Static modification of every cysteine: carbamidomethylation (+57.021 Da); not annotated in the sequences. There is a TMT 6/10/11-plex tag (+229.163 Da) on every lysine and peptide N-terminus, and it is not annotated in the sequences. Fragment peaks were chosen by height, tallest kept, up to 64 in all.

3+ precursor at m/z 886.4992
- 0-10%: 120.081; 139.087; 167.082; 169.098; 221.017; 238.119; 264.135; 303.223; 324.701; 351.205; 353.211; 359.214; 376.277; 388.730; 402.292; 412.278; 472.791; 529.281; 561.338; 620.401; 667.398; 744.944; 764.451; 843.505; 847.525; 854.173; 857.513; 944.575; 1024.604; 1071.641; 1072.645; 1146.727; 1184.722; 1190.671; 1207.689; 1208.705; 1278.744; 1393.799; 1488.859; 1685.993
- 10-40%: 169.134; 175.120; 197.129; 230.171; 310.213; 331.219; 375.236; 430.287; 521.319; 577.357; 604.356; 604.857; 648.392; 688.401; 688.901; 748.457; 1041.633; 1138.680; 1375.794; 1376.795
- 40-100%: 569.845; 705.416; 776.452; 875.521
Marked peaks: 175.120 -> y1 +R, 375.236 -> y3 +SL, 847.525 -> y5 +KD, 944.575 -> y6 +P, 472.791 -> y6^2, 1041.633 -> y7 +P, 521.319 -> y7^2, 1138.680 -> y8 +P, 569.845 -> y8^2, 331.219 -> b1 +T, 430.287 -> b2 +V, 577.357 -> b3 +F, 648.392 -> b4 +A, 705.416 -> b5 +G, 776.452 -> b6 +A, 875.521 -> b7 +V, 1071.641 -> b9 +PV, 1184.722 -> b10 +L, 1024.604 -> y7-17, 604.356 -> y9-98^2, 1278.744 -> y10-98, 1375.794 -> y11-98, 688.401 -> y11-98^2, 744.944 -> y12-98^2, 412.278 -> b2-18, 857.513 -> b7-18, 303.223 -> a1, 402.292 -> a2, 620.401 -> a4, 748.457 -> a6, 169.098 -> int. PA, 169.134 -> int. VP-28, 197.129 -> int. VP, 310.213 -> int. PVL, 667.398 -> int. PPKD, 764.451 -> int. PPPKD, 120.081 -> F immonium, 230.171 -> intact tag, 604.857 -> y9-98^2 iso1, 688.901 -> y11-98^2 iso1, 1072.645 -> b9 iso1, 1376.795 -> y11-98 iso1
Best candidate: TVFAGAVPVLPAS[+79.9663]PPPKDSLR - very strong, 99%
PTMs: phosphorylation on S13
Calculated mass: 2656.4759 Da
Matched intensity: 88%
Backbone bonds with an ion: 15 of 20
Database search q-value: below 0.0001
Protein: Epidermal growth factor receptor substrate 15-like 1 (Eps15l1, Q60902)
Position in protein: 217-237
Protein's organism: Mus musculus
Order not fixed by the main ion series: P8-V9, P11-S13, K17-D18, S19-L20

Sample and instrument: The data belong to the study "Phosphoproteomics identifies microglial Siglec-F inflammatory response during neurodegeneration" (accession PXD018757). Biological source: Mus musculus. Experimental condition: method: TMT labelled, phosphopeptide enrichment, LC-MS/MS. Enzyme: trypsin. Fragmentation: HCD.